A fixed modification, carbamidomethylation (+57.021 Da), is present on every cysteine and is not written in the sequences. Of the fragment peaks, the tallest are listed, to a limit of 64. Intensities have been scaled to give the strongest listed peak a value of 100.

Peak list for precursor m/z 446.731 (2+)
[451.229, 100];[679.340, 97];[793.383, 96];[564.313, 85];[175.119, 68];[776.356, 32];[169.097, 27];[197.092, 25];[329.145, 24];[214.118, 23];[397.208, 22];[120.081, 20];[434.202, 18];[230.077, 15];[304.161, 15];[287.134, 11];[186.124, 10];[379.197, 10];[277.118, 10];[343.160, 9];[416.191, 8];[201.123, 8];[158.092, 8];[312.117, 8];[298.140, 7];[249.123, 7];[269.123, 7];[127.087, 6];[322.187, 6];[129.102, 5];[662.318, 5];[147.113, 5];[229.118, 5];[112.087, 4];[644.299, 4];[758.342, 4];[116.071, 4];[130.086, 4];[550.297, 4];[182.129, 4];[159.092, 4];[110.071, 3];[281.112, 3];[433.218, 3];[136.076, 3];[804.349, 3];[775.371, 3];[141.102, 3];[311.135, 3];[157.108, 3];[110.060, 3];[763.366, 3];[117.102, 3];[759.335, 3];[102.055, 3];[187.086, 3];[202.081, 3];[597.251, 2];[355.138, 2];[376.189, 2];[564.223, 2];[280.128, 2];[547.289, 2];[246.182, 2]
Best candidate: VNEEVFR
Probability: 0.35
Competing matches: NVEVEFR, probability 0.20; NVEEVFR, probability 0.20
These differ by one swap of neighbours.
Observed mass: 891.447 Da
Fragment annotation, taking the likeliest candidate: 102.055 = E immonium; 112.087 = R-NH3 immonium; 120.081 = F immonium; 157.108 = y1-H2O; 158.092 = y1-NH3; 175.119 = y1; 186.124 = a2; 197.092 = b2-NH3; 201.123 = int(EV-CO); 214.118 = b2; 229.118 = int(EV); 322.187 = y2; 343.160 = b3; 376.189 = int(EVF); 550.297 = y4; 662.318 = y5-NH3; 679.340 = y5; 775.371 = y6-H2O; 776.356 = y6-NH3; 793.383 = y6

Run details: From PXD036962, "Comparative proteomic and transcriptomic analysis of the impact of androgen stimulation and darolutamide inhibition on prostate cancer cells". The specimen is from Homo sapiens. Recorded for this sample: strain: VCaP; material: prostate cancer cell line. Cleavage enzyme: trypsin. MS/MS on Q Exactive Plus, fragmentation by HCD.